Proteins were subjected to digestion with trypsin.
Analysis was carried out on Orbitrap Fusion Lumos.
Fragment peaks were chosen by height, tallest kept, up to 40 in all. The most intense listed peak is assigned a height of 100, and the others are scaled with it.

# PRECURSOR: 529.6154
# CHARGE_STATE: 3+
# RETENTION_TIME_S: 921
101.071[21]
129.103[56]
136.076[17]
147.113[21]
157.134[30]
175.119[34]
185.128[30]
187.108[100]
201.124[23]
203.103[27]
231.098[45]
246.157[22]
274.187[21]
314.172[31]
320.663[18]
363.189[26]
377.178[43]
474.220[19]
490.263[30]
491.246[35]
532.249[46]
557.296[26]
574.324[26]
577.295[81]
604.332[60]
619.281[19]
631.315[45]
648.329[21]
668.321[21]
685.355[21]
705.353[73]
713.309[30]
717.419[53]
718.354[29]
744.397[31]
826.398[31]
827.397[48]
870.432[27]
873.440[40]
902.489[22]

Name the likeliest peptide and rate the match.
1) KLEDAQGQLIQSEK, probability 0.99

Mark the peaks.
immonium Q (101.071), y1-H2O (129.103), y1 (147.113), y3 (363.189), y4-NH3 (474.220), y4 (491.246), b5 (557.296), y5 (604.332), b6-NH3 (668.321), b6 (685.355), y6 (717.419), b8 (870.432), y8 (902.489)

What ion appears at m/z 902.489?
The peak at m/z 902.489 is assigned to y8, which represents the last 8 residues (GQLIQSEK), charge 1+.

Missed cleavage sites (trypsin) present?
Count: 1. Location: after K1.

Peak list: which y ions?
y1, y3, y4, y5, y6 and y8.

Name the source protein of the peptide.
histidine kinase (VC_1084, Q9KT21), residues 158 to 171.